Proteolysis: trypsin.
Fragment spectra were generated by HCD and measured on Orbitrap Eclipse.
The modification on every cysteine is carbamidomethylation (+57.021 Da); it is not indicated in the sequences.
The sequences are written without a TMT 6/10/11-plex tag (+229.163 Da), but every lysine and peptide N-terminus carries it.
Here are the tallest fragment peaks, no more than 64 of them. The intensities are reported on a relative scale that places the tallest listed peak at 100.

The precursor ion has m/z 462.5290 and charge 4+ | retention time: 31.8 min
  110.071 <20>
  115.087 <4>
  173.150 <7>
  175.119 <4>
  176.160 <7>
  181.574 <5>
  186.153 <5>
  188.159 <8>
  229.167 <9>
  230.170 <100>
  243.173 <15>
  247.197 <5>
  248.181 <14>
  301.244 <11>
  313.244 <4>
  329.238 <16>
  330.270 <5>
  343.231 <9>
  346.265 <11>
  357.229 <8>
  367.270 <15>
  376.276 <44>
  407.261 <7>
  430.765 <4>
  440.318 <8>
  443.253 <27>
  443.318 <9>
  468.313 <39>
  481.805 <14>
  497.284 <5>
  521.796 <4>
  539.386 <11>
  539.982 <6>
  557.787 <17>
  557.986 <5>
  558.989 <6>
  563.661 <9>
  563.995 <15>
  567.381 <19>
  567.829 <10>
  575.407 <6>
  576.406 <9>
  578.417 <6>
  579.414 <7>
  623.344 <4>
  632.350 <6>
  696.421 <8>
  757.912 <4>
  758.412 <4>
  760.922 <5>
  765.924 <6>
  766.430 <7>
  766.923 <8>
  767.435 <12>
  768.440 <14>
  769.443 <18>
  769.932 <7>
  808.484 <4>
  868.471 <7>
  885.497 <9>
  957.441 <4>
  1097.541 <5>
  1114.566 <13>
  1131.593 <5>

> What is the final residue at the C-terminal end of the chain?
K (lysine).

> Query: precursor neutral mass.
By the relation M = (m/z − 1.00728) × 4, M is 1846.087 Da.

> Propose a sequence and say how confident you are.
VRVEGDNDKK
Probability correct: 99%

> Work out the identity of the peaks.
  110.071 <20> ?
  115.087 <4> ?
  173.150 <7> ?
  175.119 <4> ?
  176.160 <7> ?
  181.574 <5> ?
  186.153 <5> ?
  188.159 <8> ?
  229.167 <9> ?
  230.170 <100> cleaved tag
  243.173 <15> b2++
  247.197 <5> ?
  248.181 <14> ?
  301.244 <11> a1
  313.244 <4> ?
  329.238 <16> b1
  330.270 <5> ?
  343.231 <9> ?
  346.265 <11> ?
  357.229 <8> b4++
  367.270 <15> y2++
  376.276 <44> y1
  407.261 <7> ?
  430.765 <4> ?
  440.318 <8> ?
  443.253 <27> b6++
  443.318 <9> ?
  468.313 <39> b2-NH3
  481.805 <14> y4++
  497.284 <5> ?
  521.796 <4> ?
  539.386 <11> ?
  539.982 <6> ?
  557.787 <17> b8++
  557.986 <5> ?
  558.989 <6> ?
  563.661 <9> ?
  563.995 <15> ?
  567.381 <19> b3-NH3
  567.829 <10> y6++
  575.407 <6> ?
  576.406 <9> ?
  578.417 <6> ?
  579.414 <7> ?
  623.344 <4> y7-H2O++
  632.350 <6> y7++
  696.421 <8> b4-NH3
  757.912 <4> ?
  758.412 <4> ?
  760.922 <5> ?
  765.924 <6> ?
  766.430 <7> ?
  766.923 <8> ?
  767.435 <12> ?
  768.440 <14> ?
  769.443 <18> ?
  769.932 <7> ?
  808.484 <4> ?
  868.471 <7> b6-NH3
  885.497 <9> b6
  957.441 <4> ?
  1097.541 <5> b8-NH3
  1114.566 <13> b8
  1131.593 <5> ?